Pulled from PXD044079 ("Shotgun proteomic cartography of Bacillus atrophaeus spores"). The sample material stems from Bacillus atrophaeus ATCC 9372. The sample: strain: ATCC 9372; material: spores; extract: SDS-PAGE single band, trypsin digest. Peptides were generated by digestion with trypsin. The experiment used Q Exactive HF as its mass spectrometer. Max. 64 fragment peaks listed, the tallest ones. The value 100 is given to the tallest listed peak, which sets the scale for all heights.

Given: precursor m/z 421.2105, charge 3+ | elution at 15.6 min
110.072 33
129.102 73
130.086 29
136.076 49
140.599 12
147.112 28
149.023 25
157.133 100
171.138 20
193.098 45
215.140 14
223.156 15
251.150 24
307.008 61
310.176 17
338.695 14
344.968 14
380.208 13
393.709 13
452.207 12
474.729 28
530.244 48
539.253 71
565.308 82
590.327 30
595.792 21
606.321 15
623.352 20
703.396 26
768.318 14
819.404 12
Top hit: ALEETDRHYK
Assignment confidence: near certain, 99%
Elemental formula: C54H84N16O19 | Mass error: -0.2 ppm | Cleavages seen: 6 of 9 | Observed mass: 1260.610 Da
Peak assignments: {"y1": 147.112, "y2": 310.176, "y6": 819.404, "y7²⁺": 474.729, "y8²⁺": 539.253, "y9²⁺": 595.792, "y1-H2O": 129.102, "y1-NH3": 130.086, "y8-H2O²⁺": 530.244, "a2": 157.133, "imm H": 110.072, "imm Y": 136.076}